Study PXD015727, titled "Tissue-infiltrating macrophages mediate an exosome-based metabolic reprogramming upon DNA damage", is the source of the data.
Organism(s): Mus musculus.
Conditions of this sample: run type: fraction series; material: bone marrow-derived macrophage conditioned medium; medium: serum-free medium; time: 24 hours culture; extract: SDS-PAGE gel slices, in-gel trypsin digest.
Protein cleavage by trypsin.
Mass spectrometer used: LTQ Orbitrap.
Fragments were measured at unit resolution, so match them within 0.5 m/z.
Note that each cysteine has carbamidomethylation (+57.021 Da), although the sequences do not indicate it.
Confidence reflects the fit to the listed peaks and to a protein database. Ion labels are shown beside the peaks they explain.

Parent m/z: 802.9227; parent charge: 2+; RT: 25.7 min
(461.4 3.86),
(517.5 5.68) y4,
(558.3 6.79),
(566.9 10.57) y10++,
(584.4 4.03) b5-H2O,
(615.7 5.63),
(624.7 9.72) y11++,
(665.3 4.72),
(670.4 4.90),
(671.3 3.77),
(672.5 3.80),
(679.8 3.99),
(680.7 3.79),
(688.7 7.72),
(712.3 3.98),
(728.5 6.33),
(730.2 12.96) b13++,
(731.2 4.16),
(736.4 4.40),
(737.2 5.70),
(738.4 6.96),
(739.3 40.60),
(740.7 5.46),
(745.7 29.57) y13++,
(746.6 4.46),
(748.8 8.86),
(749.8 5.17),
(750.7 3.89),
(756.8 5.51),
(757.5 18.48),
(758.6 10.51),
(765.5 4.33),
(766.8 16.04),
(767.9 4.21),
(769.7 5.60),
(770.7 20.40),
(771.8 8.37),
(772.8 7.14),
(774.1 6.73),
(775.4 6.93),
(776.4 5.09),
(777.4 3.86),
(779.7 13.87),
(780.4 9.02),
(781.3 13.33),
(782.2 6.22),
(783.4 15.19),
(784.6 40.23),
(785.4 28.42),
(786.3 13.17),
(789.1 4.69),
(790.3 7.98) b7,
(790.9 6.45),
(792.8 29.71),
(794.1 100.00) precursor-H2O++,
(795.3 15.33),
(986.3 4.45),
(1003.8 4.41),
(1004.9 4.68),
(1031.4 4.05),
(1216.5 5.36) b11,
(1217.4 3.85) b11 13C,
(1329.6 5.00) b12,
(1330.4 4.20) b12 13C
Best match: DIEDESTGLKKIEK (confidence 99%)
Formula: C68H117N17O27; Calculated monoisotopic mass: 1603.8305 Da; Precursor error: +0.2 ppm; Bonds covered: 8 of 13; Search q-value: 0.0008; Protein's organism: Mus musculus; Order not fixed by the main ion series: I2-E3, E5-T7, G8-K10